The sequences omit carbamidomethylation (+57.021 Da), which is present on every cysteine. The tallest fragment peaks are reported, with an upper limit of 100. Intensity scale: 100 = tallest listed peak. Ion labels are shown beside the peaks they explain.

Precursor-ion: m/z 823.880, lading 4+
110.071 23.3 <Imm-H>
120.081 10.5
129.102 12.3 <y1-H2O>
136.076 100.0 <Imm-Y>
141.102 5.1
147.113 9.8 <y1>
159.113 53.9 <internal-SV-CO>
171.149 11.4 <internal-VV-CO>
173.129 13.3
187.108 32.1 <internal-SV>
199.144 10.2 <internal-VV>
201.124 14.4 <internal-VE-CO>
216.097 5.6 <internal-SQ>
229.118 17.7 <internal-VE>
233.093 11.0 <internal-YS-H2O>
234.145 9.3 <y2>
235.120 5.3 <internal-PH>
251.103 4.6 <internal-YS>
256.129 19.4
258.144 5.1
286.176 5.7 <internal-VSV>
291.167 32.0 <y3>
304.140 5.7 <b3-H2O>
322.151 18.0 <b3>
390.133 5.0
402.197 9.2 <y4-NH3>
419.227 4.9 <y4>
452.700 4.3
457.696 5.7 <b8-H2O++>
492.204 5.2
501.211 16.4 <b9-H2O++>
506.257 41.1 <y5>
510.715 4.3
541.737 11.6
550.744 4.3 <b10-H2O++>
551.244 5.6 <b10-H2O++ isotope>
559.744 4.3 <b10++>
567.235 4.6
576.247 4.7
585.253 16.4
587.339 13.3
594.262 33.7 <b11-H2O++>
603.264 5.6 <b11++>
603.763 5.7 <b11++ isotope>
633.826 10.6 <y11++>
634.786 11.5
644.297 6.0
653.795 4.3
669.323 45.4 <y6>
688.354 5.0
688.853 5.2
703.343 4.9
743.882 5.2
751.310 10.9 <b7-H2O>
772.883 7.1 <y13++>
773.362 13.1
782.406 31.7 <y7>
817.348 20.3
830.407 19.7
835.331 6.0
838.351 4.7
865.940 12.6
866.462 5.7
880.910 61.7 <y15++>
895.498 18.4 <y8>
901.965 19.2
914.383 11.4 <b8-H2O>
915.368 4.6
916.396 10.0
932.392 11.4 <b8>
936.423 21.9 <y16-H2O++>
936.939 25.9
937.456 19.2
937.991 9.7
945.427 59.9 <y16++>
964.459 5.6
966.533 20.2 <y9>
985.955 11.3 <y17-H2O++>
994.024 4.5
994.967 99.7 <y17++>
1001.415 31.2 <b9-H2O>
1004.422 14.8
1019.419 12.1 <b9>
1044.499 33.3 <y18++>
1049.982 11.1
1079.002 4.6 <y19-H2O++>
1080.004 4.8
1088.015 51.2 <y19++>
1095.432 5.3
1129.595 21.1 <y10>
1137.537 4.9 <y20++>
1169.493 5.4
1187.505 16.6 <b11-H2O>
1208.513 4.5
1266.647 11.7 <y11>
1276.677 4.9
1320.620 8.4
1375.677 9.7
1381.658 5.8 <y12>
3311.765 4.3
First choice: SPHW(+15.99)GSTYSVSVVETDYDHYALLYSQGSK
Confidence in the match: 70%
Neutral mass: 3291.491 Da

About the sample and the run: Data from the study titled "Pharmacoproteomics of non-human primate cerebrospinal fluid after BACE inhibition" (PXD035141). The sample analysed here came from Macaca mulatta. The sample: material: cerebrospinal fluid. The digest was prepared with trypsin. Acquisition: HCD on Q Exactive.